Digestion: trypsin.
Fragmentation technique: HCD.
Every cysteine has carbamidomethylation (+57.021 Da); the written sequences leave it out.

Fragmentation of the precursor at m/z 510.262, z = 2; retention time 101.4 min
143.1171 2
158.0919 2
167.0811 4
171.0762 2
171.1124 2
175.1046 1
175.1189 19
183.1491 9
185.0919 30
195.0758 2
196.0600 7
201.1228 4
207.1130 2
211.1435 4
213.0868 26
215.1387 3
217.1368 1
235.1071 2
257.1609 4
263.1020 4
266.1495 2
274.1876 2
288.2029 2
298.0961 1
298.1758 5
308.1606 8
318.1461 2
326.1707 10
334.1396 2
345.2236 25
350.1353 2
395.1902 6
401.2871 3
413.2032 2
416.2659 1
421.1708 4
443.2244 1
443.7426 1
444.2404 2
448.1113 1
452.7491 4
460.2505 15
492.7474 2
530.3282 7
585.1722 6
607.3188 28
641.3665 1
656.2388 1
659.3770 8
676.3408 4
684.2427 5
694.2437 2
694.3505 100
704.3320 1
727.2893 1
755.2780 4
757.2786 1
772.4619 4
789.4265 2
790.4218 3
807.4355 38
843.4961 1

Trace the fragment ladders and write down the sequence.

The precursor m/z of 510.262 at charge 2+ translates to a neutral mass of 1018.509 Da.

The y ions, taken from the C-terminus, build up from water plus a proton (19.018):
y1 175.1189: +156.1011 = R
y2 274.1876: +99.0687 = V
y3 345.2236: +71.0360 = A
y4 460.2505: +115.0269 = D
y5 607.3188: +147.0683 = F
y6 694.3505: +87.0317 = S
y7 807.4355: +113.0850 = L/I
Final y -> MH+: 212.08 = a gap consistent with D + P

b series, N-terminal residue first, counted from a proton (1.007):
b2 213.0868: +212.0795 = a gap consistent with D + P
b3 326.1707: +113.0839 = L/I
b4 413.2032: +87.0325 = S

Result: <gap 212.0795>LSFDAVR, incomplete where a mass is shown. L stands for leucine or isoleucine, which have the same mass.

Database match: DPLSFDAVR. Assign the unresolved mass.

212.0795 Da is DP, whose residues add up to 212.080.
Peptide mass: 1018.508 Da (calculated).

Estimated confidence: 0.99
Fragment annotation:
143.1171: internal-AV-CO
158.0919: y1-NH3
171.1124: internal-AV
175.1189: y1
183.1491: internal-PL-CO
185.0919: a2
195.0758: b2-H2O
201.1228: internal-LS
207.1130: internal-SF-CO
211.1435: internal-PL
213.0868: b2
235.1071: internal-SF
257.1609: y2-NH3
263.1020: internal-FD
274.1876: y2
298.1758: a3
308.1606: b3-H2O
326.1707: b3
334.1396: internal-FDA
345.2236: y3
350.1353: internal-SFD
395.1902: b4-H2O
413.2032: b4
421.1708: internal-SFDA
443.2244: y4-NH3
443.7426: y8-H2O(2+)
452.7491: y8(2+)
460.2505: y4
607.3188: y5
676.3408: y6-H2O
694.3505: y6
789.4265: y7-H2O
807.4355: y7
Another precursor seems to contribute: HCGDDVALEELIR (3+), giving y2 288.2029, b2 298.0961, y3 401.2871, y4 530.3282, b5 585.1722, b6 684.2427, b7 755.2780, y7 843.4961